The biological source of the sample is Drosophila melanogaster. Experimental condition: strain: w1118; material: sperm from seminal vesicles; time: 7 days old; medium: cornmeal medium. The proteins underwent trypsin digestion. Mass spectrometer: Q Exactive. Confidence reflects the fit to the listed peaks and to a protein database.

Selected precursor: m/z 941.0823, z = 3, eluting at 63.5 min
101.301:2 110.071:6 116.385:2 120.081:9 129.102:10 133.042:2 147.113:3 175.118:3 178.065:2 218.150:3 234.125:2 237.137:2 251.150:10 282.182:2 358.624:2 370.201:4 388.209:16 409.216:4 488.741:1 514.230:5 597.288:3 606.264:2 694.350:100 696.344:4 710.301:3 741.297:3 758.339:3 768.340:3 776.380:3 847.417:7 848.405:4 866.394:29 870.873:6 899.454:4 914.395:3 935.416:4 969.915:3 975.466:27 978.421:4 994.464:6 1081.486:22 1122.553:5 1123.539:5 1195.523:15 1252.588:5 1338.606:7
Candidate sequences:
1. IHHPSGFAQFTDC[+57.0215]QNSQGDPSTSFR: very high, 99%
Calculated monoisotopic mass: 2820.2310 Da
Explained intensity: 81%
Cleavages seen: 15 of 24
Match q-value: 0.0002
Protein's organism: Drosophila melanogaster
Residues whose order the peaks leave open: I1-H2, P4-F7, T11-D12, C13-Q14, G18-D19, S21-T22, S23-F24
Fragment matches: 694.350 y6 | 866.394 y8 | 975.466 b9 | 1081.486 y10 | 388.209 b3 | 1195.523 y11 | 251.150 b2 | 120.081 immonium F | 1338.606 b12 | 847.417 b8 | 994.464 y9 | 110.071 immonium H | 870.873 b15++ | 1122.553 b10 | 370.201 b3-H2O | 978.421 b17++ | 935.416 precursor-NH3+++ | 409.216 y3 | 175.118 y1 | 969.915 b17-NH3++ | 597.288 y5 | 914.395 b16++ | 776.380 b7 | 234.125 b4-H2O++ | 133.042 immonium C(cam)